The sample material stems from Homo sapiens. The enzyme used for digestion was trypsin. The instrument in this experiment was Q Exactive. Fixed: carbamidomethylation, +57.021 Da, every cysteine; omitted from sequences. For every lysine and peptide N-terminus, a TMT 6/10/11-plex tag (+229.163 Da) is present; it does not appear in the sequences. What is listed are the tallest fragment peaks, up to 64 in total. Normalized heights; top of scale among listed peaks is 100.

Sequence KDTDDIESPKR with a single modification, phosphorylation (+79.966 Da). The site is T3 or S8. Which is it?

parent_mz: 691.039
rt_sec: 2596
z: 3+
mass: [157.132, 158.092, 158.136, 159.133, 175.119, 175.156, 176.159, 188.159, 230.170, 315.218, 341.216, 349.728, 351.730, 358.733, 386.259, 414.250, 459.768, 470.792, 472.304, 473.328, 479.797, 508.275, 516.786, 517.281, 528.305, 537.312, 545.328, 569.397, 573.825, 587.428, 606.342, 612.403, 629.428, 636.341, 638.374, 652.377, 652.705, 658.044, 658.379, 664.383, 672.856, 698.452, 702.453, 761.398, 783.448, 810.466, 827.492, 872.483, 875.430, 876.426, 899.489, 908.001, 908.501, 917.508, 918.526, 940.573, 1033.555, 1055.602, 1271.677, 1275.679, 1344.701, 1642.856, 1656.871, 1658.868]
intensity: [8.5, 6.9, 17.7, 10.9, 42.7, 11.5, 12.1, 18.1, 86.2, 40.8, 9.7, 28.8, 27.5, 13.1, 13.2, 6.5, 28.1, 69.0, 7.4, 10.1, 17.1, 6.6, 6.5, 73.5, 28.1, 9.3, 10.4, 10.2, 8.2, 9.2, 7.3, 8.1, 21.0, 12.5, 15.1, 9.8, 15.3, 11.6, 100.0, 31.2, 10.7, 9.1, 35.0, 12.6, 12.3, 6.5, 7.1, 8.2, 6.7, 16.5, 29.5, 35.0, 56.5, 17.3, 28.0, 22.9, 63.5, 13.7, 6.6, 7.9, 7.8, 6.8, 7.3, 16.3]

The modification sits at S8, so the peptide is KDTDDIES(+79.97)PKR. Take b4++ at 459.768, b5++ at 517.281 and b5 at 1033.555: this evidence fits S8 and not T3.

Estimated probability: 0.99
Fragment annotation: 175.12: y1 | 629.43: y3 | 315.22: y3++ | 587.43: b1 | 702.45: b2 | 351.73: b2++ | 918.53: b4 | 459.77: b4++ | 1033.56: b5 | 517.28: b5++ | 573.83: b6++ | 1275.68: b7 | 158.09: y1-NH3 | 612.40: y3-NH3 | 698.45: y4-H3PO4 | 349.73: y4-H3PO4++ | 827.49: y5-H3PO4 | 414.25: y5-H3PO4++ | 940.57: y6-H3PO4 | 470.79: y6-H3PO4++ | 1055.60: y7-H3PO4 | 528.31: y7-H3PO4++ | 1271.68: y9-H3PO4 | 636.34: y9-H3PO4++ | 508.28: b5-H2O++ | 1344.70: b8-H3PO4 | 672.86: b8-H3PO4++ | 658.38: p-H3PO4+++ | 230.17: cleaved tag